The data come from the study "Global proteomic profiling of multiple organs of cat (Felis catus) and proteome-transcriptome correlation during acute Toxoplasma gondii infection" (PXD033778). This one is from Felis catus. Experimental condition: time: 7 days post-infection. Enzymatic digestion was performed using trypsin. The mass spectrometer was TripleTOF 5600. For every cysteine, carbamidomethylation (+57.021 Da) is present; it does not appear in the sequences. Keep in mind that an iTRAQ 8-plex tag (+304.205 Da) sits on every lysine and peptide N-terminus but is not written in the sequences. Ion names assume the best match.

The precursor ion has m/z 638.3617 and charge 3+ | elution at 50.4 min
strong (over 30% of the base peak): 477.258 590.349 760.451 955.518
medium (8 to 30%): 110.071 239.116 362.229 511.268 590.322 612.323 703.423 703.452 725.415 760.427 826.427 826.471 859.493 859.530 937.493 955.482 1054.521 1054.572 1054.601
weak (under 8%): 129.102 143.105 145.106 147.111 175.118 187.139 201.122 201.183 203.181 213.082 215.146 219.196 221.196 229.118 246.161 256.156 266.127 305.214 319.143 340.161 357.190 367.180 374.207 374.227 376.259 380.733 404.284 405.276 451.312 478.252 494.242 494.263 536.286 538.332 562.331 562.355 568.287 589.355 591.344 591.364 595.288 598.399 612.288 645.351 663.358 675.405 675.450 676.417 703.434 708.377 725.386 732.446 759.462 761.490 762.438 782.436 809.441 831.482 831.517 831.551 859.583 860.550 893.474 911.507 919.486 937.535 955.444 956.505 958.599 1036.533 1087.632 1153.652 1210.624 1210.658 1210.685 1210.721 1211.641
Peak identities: 175.118 (y1), 374.207 (y3), 511.268 (y4), 612.323 (y5), 725.415 (y6), 955.482 (y8), 478.252 (y8(2+)), 1054.572 (y9), 1153.652 (y10), 1210.658 (y11), 362.229 (b1), 477.258 (b2), 590.349 (b3), 703.434 (b4), 760.451 (b5), 859.530 (b6), 958.599 (b7), 1087.632 (b8), 357.190 (y3-NH3), 494.242 (y4-NH3), 595.288 (y5-NH3), 708.377 (y6-NH3), 809.441 (y7-NH3), 937.493 (y8-H2O), 1036.533 (y9-H2O), 562.355 (a3), 201.122 (internal-DL-CO), 229.118 (internal-DL), 239.116 (internal-TH), 266.127 (internal-HQ), 110.071 (imm H), 305.214 (intact tag)
Top hit: GDLIGVVETLTHQAR
Confidence: high, 99%
Modified residues: only the fixed ones | Source protein: Patatin like phospholipase domain containing 7 (PNPLA7, A0ABI8AN80) | Neutral mass: 1912.063 Da